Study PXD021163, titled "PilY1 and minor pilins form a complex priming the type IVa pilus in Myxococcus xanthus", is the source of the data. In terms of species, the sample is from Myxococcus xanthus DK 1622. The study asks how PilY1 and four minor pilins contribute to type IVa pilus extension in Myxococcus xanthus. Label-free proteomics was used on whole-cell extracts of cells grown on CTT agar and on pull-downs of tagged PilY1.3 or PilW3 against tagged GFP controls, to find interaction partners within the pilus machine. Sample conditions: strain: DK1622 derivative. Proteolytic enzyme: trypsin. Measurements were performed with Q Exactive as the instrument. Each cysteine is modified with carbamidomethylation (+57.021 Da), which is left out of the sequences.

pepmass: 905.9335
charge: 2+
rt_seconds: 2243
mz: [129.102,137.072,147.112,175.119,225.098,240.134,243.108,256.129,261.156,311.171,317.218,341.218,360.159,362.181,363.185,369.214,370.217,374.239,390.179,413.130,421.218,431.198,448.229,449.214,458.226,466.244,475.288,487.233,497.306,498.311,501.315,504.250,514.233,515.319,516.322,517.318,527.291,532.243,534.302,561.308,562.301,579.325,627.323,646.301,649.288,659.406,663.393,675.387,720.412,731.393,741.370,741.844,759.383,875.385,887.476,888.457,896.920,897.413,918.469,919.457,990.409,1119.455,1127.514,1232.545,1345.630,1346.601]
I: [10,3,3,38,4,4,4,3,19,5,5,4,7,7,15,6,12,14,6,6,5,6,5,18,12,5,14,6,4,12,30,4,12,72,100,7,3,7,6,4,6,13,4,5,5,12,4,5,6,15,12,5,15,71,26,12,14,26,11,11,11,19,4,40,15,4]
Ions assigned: 175.119 = y1 | 649.288 = y6 | 875.385 = y8 | 990.409 = y9 | 1119.455 = y10 | 1232.545 = y11 | 1345.630 = y12 | 741.844 = y13^2 | 466.244 = b4 | 579.325 = b5 | 311.171 = b3-H2O | 448.229 = b4-H2O | 449.214 = b4-NH3 | 561.308 = b5-H2O | 562.301 = b5-NH3 | 675.387 = b6-NH3 | 918.469 = b8-H2O | 919.457 = b8-NH3 | 896.920 = p-H2O^2 | 897.413 = p-NH3^2
ID: QLSHILEDPEASSNDR
Estimated confidence: near certain, 99%
Elemental formula: C74H119N23O30 | Calculated mass: 1809.8493 Da | Explained intensity: 37% | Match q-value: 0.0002 | Source protein: Fumarate hydratase class I (fumB, Q1D7K8) | Taxon: Myxococcus xanthus | Residues the ladder does not order: Q1-S3, P9-E10, A11-D15